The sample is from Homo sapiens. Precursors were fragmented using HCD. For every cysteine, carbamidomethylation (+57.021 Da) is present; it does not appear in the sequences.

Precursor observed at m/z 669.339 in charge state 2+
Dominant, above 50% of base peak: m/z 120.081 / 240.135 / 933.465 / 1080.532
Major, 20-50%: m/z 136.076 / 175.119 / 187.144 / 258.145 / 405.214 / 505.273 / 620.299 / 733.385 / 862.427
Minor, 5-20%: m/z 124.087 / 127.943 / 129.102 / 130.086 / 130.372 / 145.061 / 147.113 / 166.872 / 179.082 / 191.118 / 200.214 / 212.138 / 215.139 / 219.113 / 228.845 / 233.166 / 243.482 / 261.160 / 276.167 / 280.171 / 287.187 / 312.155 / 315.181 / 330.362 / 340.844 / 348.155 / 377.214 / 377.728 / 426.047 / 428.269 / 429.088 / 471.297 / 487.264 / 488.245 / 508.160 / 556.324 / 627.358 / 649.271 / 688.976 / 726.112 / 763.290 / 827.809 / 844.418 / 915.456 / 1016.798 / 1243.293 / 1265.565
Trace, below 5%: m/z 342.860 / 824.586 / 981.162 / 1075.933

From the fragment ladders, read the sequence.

Precursor: m/z 669.339; charge: 2+; neutral mass: 1336.663 Da.

y series | from C-terminus | start H2O + H+ (19.018):
y1 175.119: +156.101 = R
y2 276.167: +101.048 = T
y3 377.214: +101.047 = T
y4 505.273: +128.059 = Q
y5 620.299: +115.026 = D
y6 733.385: +113.086 = L/I
y7 862.427: +129.042 = E
y8 933.465: +71.038 = A
y9 1080.532: +147.067 = F
How far from the last y ion to MH+? 257.14 = perhaps E + K, or R + T (order unknown)

The b series goes from the N-terminus, and its starting value is a proton (1.007):
b? 145.061: +144.054 = perhaps G + S (order unknown)
b? 258.145: +113.084 = L/I
b? 405.214: +147.069 = F

Result: <gap 144.054>LFAELDQTTR, incomplete where a mass is shown. I and L are not distinguished.

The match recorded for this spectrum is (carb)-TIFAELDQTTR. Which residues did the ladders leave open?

(carb)-T accounts for the 144.054 gap (calc. 144.053).
Calculated mass 1336.662 Da; observed 1336.663 Da.

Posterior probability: 0.99
Marked peaks: {"240.14": "b(2)-H2O", "933.47": "y(8)", "120.08": "immonium F", "1080.53": "y(9)", "733.39": "y(6)", "862.43": "y(7)", "505.27": "y(4)", "620.30": "y(5)", "175.12": "y(1)", "405.21": "b(3)", "258.15": "b(2)", "219.11": "FA internal", "276.17": "y(2)", "191.12": "FA-CO internal", "233.17": "IF-CO internal", "348.16": "FAE internal", "844.42": "y(7)-H2O", "145.06": "b(1)", "487.26": "y(4)-H2O", "488.25": "y(4)-NH3", "261.16": "IF internal", "377.21": "y(3)", "915.46": "y(8)-H2O"}